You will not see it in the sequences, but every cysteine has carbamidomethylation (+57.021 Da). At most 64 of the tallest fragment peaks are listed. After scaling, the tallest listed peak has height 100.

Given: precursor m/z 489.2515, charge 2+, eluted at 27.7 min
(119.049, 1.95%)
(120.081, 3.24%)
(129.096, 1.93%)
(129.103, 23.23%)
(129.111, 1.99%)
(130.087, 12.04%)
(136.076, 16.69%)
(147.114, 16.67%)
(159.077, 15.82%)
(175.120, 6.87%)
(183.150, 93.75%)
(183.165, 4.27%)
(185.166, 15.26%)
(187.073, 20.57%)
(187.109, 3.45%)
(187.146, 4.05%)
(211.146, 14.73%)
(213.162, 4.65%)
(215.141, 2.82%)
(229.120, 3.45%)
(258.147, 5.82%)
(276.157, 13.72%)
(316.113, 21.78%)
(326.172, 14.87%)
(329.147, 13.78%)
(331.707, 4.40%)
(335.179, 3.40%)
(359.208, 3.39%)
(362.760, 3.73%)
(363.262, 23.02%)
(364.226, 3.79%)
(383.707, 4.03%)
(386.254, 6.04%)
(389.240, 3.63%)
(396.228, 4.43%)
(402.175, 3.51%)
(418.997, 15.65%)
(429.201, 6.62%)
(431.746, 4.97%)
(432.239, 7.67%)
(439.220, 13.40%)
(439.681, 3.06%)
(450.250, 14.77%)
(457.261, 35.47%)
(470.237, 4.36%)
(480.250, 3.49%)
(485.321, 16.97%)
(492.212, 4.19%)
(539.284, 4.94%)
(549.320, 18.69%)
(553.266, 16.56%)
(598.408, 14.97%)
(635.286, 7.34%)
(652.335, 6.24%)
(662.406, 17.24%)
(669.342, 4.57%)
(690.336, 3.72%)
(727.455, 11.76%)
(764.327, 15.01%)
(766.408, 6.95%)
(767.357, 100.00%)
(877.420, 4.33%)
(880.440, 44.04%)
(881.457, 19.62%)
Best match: PIDVNYEK
Est. probability: 0.99
Not ruled out: none
Modified residues: none
Formula: C44H68N10O15
Theoretical neutral mass: 976.4866 Da
Mass error: +1.9 ppm
Bond coverage: 7 of 7
Measured neutral mass: 976.488 Da
Residues whose order the peaks leave open: none
Assignments: y1 (147.114) | y2 (276.157) | y3 (439.220) | y4 (553.266) | y5 (652.335) | y6 (767.357) | y7 (880.440) | b2 (211.146) | b3 (326.172) | b5 (539.284) | y1-H2O (129.103) | y1-NH3 (130.087) | y2-H2O (258.147) | a2 (183.150) | parent-H2O(2+) (480.250) | int(ID) (229.120) | int(DVN) (329.147) | int(DVNY) (492.212) | Y immonium (136.076)

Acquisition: The sample analysed here came from Homo sapiens. Fragmentation = HCD.